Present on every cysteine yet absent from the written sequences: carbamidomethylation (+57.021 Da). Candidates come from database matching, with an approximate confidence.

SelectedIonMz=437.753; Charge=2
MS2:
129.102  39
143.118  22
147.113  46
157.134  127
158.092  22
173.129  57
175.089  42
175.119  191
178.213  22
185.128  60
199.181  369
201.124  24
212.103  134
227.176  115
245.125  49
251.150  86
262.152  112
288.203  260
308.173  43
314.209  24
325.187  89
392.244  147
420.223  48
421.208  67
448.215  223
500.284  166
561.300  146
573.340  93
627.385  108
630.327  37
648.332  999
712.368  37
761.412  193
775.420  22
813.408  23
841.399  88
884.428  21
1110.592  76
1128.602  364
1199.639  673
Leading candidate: LLSIGESR
Estimated confidence: 60%
Lower-ranked matches: LLSLGESR (prob. 40%)
Explained peaks (top candidate):
- y1-NH3, 158.092
- int LS-CO, 173.129
- y1, 175.119
- a2, 199.181
- int LS, 201.124
- b2, 227.176
- y2-NH3, 245.125
- y2, 262.152
- b3, 314.209
- y4, 448.215
- y5, 561.300
- y6-H2O, 630.327
- y6, 648.332
- y7, 761.412

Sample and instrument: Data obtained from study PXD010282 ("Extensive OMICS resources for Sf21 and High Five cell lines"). Species listed for the study: Spodoptera frugiperda and Trichoplusia ni. Conditions of this sample: strain: High Five; material: cells; extract: tryptic peptides, high pH reversed-phase prefractionated; method: MaxQuant Andromeda peak list, HCD FTMS. Peptides were produced with trypsin as the protease. Where isotope peaks gave a fragment's charge, it was converted to its singly charged m/z.